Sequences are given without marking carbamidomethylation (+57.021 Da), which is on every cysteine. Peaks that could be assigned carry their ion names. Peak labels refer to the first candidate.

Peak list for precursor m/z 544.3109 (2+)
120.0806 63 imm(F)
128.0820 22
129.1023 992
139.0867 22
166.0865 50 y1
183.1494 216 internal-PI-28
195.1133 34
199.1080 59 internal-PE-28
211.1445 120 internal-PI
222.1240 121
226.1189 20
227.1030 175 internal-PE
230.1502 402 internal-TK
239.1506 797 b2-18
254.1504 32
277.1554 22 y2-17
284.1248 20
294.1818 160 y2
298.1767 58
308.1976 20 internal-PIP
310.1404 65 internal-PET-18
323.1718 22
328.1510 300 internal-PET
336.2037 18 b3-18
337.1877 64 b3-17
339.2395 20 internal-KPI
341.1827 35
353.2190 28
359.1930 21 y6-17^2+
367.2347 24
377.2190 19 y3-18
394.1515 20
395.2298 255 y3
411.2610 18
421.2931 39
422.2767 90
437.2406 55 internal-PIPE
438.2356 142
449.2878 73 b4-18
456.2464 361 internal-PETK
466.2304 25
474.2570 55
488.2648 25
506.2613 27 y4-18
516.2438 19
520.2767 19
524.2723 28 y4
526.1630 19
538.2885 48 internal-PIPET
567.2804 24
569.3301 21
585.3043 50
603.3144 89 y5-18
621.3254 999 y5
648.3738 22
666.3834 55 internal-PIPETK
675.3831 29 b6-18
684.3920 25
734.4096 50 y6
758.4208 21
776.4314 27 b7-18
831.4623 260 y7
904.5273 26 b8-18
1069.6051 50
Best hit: QKPIPETKF
Est. probability: 99%
Also possible: none in contention
Modified residues: none
Elemental formula: C51H82N12O14
Monoisotopic mass: 1086.6073 Da
Matched intensity: 70%
Bonds covered: 7 of 8
Protein: Probable methylcrotonoyl-CoA carboxylase beta chain, mitochondrial (mccc-2, P34385)
Position in protein: 595-603
Residues whose order the peaks leave open: Q1-K2

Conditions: Taxon: Caenorhabditis elegans. Recorded for this sample: strain: syp-4::ha(ie29); gfp::cosa-1(meIs8); genotype: HA-tagged SYP-4, GFP-tagged COSA-1; material: meiotic nuclei from germline; time: young adult (48 hours after L1); medium: peptone-enriched nematode growth medium with E. coli OP50; treatment: bait: anti-HA antibody (SYP-4::HA); extract: anti-HA immunoprecipitation, in-gel digestion. The peptides result from digestion with chymotrypsin.